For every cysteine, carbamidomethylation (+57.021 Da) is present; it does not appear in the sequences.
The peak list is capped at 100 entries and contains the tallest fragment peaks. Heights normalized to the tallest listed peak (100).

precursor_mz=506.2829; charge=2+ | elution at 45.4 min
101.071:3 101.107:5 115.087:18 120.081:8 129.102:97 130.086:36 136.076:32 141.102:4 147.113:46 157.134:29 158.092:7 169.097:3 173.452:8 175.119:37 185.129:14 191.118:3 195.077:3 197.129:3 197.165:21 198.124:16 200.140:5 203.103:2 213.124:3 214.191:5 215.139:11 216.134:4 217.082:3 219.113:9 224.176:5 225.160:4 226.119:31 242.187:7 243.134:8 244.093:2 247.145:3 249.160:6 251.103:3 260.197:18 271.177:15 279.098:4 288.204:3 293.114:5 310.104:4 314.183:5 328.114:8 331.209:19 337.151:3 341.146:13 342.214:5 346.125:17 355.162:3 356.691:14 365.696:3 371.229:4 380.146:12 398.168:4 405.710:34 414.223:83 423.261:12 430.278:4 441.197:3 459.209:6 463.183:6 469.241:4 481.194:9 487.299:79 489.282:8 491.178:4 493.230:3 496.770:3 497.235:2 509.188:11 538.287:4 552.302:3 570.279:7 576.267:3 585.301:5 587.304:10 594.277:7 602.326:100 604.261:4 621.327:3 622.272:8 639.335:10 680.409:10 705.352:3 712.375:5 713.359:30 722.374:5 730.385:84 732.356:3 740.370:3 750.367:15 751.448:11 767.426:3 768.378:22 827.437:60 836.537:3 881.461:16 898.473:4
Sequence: LAPQDGVGVR (confidence 0.99)
Error: +0.3 ppm | Intensity explained: 50% | Protein match: Peptidase S8/S53 domain-containing protein (HMPREF0397_1983, D5RFJ8) | Residues: 683-692 | Taxon: Fusobacterium nucleatum
Annotated peaks:
mz,ion
602.326,y6
730.385,y7
414.223,y8^2
487.299,y5
827.437,y8
175.119,y1
405.710,y8-NH3^2
226.119,int(PQ)
713.359,y7-NH3
157.134,a2
331.209,y3
198.124,int(PQ-CO)
356.691,y7-H2O^2
185.129,b2
341.146,int(PQD)
158.092,y1-NH3
314.183,y3-NH3
712.375,y7-H2O
585.301,y6-NH3
430.278,y4
398.168,int(PQDG)
141.102,int(AP-CO)
898.473,y9
169.097,int(AP)
101.071,immonium Q
365.696,y7^2
244.093,int(QD)
497.235,int(PQDGV)
Likely also present: KIETDYIK, charge 2, m/z 505.28; its peaks: y1 147.113, b2 242.187, y2 260.197, b3 371.229, y3 423.261, y4 538.287, b5 587.304, y5 639.335, b6 750.367, y6 768.378, y7 881.461

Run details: Taxon: Fusobacterium nucleatum subsp. nucleatum ATCC 23726. Sample details: strain: ATCC 23726; material: cells; genome: NZ_CP028109.1. Peptides were generated by digestion with trypsin. Instrument: Orbitrap Fusion; fragmentation: HCD.